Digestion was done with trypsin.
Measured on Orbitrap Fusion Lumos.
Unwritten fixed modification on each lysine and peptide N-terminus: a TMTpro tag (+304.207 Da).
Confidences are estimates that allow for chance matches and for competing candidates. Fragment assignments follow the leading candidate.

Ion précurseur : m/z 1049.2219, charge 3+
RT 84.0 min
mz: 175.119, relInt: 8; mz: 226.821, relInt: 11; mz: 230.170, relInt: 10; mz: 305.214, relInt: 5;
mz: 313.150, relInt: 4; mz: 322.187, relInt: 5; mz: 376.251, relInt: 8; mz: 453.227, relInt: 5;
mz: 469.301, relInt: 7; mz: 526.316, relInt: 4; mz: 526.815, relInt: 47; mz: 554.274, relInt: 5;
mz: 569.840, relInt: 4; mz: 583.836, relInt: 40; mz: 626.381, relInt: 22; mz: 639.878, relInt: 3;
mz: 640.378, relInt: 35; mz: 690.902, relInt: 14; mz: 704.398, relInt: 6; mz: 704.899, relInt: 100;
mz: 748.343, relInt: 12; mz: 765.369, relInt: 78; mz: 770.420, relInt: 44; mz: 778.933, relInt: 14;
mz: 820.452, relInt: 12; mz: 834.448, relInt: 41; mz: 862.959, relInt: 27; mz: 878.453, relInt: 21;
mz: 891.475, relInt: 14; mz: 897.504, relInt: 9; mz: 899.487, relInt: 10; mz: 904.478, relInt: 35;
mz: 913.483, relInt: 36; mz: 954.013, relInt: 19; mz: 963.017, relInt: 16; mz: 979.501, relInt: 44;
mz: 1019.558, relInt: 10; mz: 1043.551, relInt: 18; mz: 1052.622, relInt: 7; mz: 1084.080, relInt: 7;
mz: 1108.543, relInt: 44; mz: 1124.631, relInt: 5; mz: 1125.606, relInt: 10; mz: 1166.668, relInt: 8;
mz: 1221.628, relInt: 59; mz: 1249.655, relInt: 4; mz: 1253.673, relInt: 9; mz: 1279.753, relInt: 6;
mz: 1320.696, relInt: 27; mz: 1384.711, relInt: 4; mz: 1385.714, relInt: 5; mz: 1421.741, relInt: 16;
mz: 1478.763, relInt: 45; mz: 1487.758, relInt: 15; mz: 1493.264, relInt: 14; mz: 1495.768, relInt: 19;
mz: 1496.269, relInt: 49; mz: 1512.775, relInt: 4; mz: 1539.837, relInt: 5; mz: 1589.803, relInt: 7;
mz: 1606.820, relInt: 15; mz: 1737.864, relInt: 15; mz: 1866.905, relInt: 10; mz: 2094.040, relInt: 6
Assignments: 175.119 -> y1 | 322.187 -> y2 | 453.227 -> y3 | 554.274 -> y4 | 765.369 -> y6 | 878.453 -> y7 | 979.501 -> y8 | 1108.543 -> y9 | 1221.628 -> y10 | 1320.696 -> y11 | 1421.741 -> y12 | 1478.763 -> y13 | 1606.820 -> y14 | 1737.864 -> y15 | 1866.905 -> y16 | 2094.040 -> y18 | 1385.714 -> y21^2 | 376.251 -> b1 | 469.301 -> b3^2 | 1052.622 -> b4 | 526.815 -> b4^2 | 1166.668 -> b5 | 583.836 -> b5^2 | 1279.753 -> b6 | 640.378 -> b6^2 | 704.899 -> b7^2 | 1539.837 -> b8 | 770.420 -> b8^2 | 834.448 -> b9^2 | 862.959 -> b10^2 | 913.483 -> b11^2 | 963.017 -> b12^2 | 1019.558 -> b13^2 | 1084.080 -> b14^2 | 748.343 -> y6-17 | 1589.803 -> y14-17 | 904.478 -> b11-18^2 | 954.013 -> b12-18^2 | 1125.606 -> b15-18^2 | 1043.551 -> p-17^3 | 313.150 -> internal-PNT | 305.214 -> cleaved tag
First choice: AKEDNIEMQGTVLETLPNTMFR 99%
Modifications: only the fixed ones; Monoisotopic mass: 3144.6445 Da; Precursor error: -0.2 ppm; Matched intensity: 79%; Cleavages seen: 19 of 21; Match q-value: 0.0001; Neutral mass: 3144.644 Da; Residues whose order the peaks leave open: K2-E3, P17-N18